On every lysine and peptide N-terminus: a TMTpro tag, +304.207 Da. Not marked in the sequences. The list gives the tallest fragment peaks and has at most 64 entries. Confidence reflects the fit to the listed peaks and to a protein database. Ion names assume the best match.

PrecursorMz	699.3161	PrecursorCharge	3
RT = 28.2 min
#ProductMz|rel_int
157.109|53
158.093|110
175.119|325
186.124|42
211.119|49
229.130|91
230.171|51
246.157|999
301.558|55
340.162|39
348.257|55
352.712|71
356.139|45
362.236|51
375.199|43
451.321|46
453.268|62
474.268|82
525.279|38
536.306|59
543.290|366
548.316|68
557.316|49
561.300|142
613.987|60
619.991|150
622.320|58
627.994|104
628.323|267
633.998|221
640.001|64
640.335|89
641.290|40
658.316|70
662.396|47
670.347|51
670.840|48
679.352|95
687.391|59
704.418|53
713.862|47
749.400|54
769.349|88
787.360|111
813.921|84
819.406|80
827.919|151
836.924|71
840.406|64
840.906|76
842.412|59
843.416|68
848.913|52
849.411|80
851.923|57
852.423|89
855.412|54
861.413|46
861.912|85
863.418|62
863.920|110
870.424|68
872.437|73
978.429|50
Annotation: 175.12 y1 +R, 246.16 y2 +A, 375.20 y3 +E, 474.27 y4 +V, 362.24 b1 +G, 548.32 b2 +W, 704.42 b3 +R, 352.71 b3^2, 157.11 y1-H2O, 158.09 y1-NH3, 229.13 y2-NH3, 543.29 y5-H3PO4, 658.32 y6-H3PO4, 787.36 y7-H3PO4, 687.39 b3-NH3, 557.32 b7-H3PO4^2, 679.35 b9-H3PO4^2
Best hit: GWRPS(ph)SREDS(ph)VEAR (55%); else GWRPSS(ph)REDS(ph)VEAR (45%)
Taxon: Mus musculus

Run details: Origin (species): Mus musculus. Sample details: material: brain. Enzyme: trypsin. Precursors were fragmented using HCD; instrument: Q Exactive HF.